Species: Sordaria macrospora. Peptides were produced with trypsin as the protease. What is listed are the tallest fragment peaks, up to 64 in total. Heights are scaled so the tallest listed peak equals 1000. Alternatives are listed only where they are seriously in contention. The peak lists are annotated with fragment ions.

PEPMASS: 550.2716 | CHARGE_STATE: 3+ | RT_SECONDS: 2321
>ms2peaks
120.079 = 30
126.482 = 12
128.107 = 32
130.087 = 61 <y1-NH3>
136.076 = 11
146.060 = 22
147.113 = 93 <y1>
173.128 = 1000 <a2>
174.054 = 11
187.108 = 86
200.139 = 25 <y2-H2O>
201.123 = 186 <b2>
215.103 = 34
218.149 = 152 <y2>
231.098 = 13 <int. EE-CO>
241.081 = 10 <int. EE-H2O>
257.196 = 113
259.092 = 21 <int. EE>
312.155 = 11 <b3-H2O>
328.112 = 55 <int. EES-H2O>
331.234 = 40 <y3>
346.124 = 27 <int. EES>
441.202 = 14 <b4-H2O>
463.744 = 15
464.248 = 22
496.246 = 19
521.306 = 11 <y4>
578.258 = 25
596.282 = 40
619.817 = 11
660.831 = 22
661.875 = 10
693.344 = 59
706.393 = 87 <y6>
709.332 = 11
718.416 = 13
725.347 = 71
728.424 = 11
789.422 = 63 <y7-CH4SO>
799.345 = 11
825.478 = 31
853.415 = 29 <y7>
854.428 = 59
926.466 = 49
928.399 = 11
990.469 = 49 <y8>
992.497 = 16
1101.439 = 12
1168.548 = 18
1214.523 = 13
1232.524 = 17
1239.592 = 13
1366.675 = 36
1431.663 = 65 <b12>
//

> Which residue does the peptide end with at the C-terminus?
K = lysine.

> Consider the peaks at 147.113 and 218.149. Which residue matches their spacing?
The spacing comes out at 71.036. That corresponds to alanine (A), residue mass 71.037.

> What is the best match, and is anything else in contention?
SLEESIHM(+15.99)GQW(+3.99)LAK
Reliability: probable

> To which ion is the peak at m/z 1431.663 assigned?
That's b12 at m/z 1431.663, in other words the first 12 residues (SLEESIHMGQWL), charge 1+.

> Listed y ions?
y1, y2, y3, y4, y6, y7 and y8.

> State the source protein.
adenosine kinase (SMACR_08849, A0A8S8ZX77), residues 423 to 436.

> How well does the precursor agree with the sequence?
We calculate m/z 550.2715, so the error is +0.2 ppm.